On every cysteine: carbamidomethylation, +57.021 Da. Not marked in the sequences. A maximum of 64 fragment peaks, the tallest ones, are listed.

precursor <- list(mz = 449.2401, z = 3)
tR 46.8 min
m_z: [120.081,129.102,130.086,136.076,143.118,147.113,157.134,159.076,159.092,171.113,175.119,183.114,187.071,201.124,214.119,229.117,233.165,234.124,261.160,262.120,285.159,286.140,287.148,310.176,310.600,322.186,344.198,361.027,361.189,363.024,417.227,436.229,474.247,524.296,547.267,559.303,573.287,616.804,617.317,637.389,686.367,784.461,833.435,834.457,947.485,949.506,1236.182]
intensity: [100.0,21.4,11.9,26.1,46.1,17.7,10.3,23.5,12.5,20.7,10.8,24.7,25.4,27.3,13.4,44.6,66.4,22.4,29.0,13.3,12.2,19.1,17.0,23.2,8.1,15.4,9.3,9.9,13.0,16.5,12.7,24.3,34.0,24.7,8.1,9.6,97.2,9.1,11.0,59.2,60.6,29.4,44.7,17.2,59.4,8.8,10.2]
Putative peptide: LDAVNFIHNFR - confident
Mass error: +3.4 ppm | Matched intensity: 70% | Bonds covered: 9 of 10 | Precursor neutral mass: 1344.698 Da
Ions assigned: 120.081 (F immonium), 143.118 (internal-AV-CO), 159.076 (internal-DA-CO), 171.113 (internal-AV), 175.119 (y1), 187.071 (internal-DA), 201.124 (a2), 214.119 (internal-VN), 229.117 (b2), 233.165 (internal-FI-CO), 234.124 (internal-NF-CO), 261.160 (internal-FI), 262.120 (internal-NF), 286.140 (internal-DAV), 287.148 (y4^2+), 322.186 (y2), 361.189 (internal-VNF), 417.227 (y6^2+), 436.229 (y3), 474.247 (y7^2+), 559.303 (y9^2+), 573.287 (y4), 616.804 (y10^2+), 686.367 (y5), 833.435 (y6), 947.485 (y7)

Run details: Sample details: organism: Turritopsis sp; material: early stolon; treatment: mechanical injury. Proteolysis: trypsin. Instrument: LTQ Orbitrap, HCD.